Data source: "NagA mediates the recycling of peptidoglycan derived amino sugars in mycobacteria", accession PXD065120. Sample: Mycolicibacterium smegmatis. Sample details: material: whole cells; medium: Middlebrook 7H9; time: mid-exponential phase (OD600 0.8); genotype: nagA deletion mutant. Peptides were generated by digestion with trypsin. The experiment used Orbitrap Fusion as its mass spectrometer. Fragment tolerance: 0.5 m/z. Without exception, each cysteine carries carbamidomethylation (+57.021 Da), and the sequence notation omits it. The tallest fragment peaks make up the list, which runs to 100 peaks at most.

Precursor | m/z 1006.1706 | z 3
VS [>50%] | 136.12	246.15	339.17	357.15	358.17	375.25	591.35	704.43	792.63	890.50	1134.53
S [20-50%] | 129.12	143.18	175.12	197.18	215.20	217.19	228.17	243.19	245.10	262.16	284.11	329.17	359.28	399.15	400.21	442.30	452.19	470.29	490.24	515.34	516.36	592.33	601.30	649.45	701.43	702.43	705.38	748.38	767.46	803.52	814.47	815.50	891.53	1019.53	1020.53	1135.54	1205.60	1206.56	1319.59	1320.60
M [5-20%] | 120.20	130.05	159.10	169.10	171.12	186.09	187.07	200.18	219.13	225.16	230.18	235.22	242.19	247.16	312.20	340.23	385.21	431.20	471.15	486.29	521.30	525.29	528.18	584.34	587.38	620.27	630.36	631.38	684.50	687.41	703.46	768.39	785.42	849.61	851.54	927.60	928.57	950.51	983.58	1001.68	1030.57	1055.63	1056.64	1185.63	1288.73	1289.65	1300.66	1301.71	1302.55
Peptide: ELNLMTTKPFLYVFNADESVLTDEAR
Confidence in the match: confident, 99%
Modifications: none
Calculated mass: 3015.4899 Da
Mass error: +0.0 ppm
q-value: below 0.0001
Source protein: Ribosome-binding ATPase YchF (ychF, A0R2T0)
Organism: Mycolicibacterium smegmatis
Assignments: 120.20 [Imm-F]; 136.12 [Imm-Y]; 175.12 [y1]; 215.20 [a2]; 225.16 [b2-H2O]; 228.17 [y2-H2O]; 243.19 [b2]; 246.15 [y2]; 329.17 [a3]; 339.17 [b3-H2O]; 357.15 [b3]; 375.25 [y3]; 442.30 [a4]; 470.29 [b4]; 471.15 [b4 isotope]; 490.24 [y4]; 584.34 [b5-NH3]; 591.35 [y5]; 592.33 [y5 isotope]; 601.30 [b5]; 702.43 [b6]; 703.46 [b6 isotope]; 704.43 [y6]; 705.38 [y6 isotope]; 785.42 [b7-H2O or y7-H2O]; 803.52 [y7 or b7]; 849.61 [b14 2+]; 890.50 [y8]; 891.53 [y8 isotope]; 1019.53 [y9]; 1020.53 [y9 isotope]; 1134.53 [y10]; 1135.54 [y10 isotope]; 1205.60 [y11]; 1206.56 [y11 isotope]; 1288.73 [b11]; 1289.65 [b11 isotope]; 1319.59 [y12]; 1320.60 [y12 isotope]